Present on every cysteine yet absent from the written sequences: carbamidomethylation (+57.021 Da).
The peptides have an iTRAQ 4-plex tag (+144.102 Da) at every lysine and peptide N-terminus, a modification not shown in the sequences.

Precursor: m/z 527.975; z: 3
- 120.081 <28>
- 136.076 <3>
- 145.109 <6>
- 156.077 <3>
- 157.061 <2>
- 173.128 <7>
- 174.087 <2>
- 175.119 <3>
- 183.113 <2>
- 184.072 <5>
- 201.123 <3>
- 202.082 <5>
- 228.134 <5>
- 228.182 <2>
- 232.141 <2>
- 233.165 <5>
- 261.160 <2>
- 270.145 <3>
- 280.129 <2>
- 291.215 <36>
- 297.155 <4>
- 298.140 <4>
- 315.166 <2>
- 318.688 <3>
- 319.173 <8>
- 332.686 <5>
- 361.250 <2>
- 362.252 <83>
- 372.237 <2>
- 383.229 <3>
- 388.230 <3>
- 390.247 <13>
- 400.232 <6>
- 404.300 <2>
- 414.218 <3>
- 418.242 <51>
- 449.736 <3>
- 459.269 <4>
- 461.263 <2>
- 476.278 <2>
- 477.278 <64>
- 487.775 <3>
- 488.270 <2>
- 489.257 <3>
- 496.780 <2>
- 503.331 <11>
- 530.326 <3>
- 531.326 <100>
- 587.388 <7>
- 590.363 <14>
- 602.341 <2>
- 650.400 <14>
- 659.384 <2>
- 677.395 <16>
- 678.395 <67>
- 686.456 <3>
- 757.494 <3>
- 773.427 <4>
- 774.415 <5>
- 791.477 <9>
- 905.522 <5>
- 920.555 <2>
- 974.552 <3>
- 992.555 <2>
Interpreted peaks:
imm(F): 120.081
whole tag: 145.109
int SL-CO: 173.128
int NS-CO: 174.087
int SL-H2O: 183.113
int NS-H2O: 184.072
int SL: 201.123
int NS: 202.082
int LN: 228.134
b1: 232.141
int LF-CO: 233.165
int LF: 261.160
y1: 291.215
int LNS-H2O: 297.155
int LNS: 315.166
b2: 319.173
y2: 362.252
a3: 390.247
b3-H2O: 400.232
b3: 418.242
y3-H2O: 459.269
y3: 477.278
a4: 503.331
b4: 531.326
y4: 590.363
a5: 650.400
y5-H2O: 659.384
y5: 677.395
b5: 678.395
y6-H2O: 773.427
y6-NH3: 774.415
b6: 791.477
b7: 905.522
b8-H2O: 974.552
b8: 992.555
Plausible peptides:
#1 SSVLFLNSLDAK	confident
Modified residues: only the fixed ones
Molecular formula: C66[13C]6H120N16[15N]2O21
Calculated monoisotopic mass: 1580.9017 Da
Bonds covered: 11 of 11
Species: Mus musculus
Precursor neutral mass: 1580.903 Da
Residues whose order the peaks leave open: none

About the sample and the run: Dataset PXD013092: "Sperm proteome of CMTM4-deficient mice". Derived from Mus musculus. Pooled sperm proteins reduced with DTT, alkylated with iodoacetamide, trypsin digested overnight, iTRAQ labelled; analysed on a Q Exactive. Proteolytic enzyme: trypsin. Data acquired on Q Exactive.